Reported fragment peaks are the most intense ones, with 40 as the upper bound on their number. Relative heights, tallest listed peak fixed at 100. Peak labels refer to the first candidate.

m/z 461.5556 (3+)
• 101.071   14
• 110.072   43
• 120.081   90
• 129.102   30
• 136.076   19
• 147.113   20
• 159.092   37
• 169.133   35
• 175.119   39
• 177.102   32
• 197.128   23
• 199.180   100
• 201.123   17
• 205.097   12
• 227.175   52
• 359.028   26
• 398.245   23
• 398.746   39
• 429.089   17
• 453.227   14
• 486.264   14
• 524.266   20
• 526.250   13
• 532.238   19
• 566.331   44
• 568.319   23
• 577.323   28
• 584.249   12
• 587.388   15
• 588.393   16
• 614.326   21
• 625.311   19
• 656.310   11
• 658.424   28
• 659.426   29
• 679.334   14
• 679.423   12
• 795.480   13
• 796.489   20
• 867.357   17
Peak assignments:
175.119	y1 +R
584.249	y4 +DYM
656.310	y10++
526.250	y8-NH3++
101.071	a2
136.076	Imm-Y
159.092	Imm-W
Candidate peptides: {"AGWQDLKDYMR": "90%"}
Modified residues: none
Chemical formula: C61H91N17O18S
Calculated monoisotopic mass: 1381.6449 Da
Error: +0.1 ppm
Bond coverage: 3 of 10
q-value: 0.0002
Observed mass: 1381.645 Da
Order not fixed by the main ion series: G2-K7, D8-M10

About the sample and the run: The digestion used trypsin. Peptides were fragmented with HCD and the spectra were recorded on Q Exactive HF-X.